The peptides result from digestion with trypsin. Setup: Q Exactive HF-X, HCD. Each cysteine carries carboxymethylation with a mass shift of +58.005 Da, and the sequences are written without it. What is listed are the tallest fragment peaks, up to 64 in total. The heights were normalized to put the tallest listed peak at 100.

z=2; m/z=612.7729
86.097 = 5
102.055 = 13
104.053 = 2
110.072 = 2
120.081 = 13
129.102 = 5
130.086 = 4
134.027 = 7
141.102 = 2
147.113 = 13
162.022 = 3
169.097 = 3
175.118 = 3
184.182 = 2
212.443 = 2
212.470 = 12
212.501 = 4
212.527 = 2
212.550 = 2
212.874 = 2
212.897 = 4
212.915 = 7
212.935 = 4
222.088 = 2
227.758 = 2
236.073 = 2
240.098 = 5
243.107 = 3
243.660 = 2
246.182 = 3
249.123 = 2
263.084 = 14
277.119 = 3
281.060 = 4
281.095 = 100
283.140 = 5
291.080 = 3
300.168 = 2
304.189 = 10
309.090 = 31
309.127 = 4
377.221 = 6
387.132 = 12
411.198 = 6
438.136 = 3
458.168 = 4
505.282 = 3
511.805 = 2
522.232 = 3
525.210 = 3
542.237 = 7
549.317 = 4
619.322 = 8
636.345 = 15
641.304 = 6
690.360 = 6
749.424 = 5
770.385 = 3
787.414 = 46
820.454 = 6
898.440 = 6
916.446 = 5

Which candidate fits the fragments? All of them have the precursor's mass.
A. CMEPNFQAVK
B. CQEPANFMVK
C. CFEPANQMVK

CFEPANQMVK, listed as C.

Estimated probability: 99%
Matched peaks:
281.095	a2
787.414	y7
309.090	b2
147.113	y1
120.081	imm. F
102.055	imm. E
619.322	y5
134.027	a1
542.237	PANQM internal
641.304	PANQMV internal
690.360	y6
411.198	PANQ internal
898.440	y8-H2O
377.221	y3
916.446	y8
283.140	PAN internal
129.102	y1-H2O
130.086	y1-NH3
246.182	y2
243.107	NQ internal
438.136	b3
505.282	y4
169.097	PA internal
770.385	y7-NH3
291.080	b2-H2O
277.119	FE internal
249.123	FE-CO internal
104.053	imm. M
141.102	PA-CO internal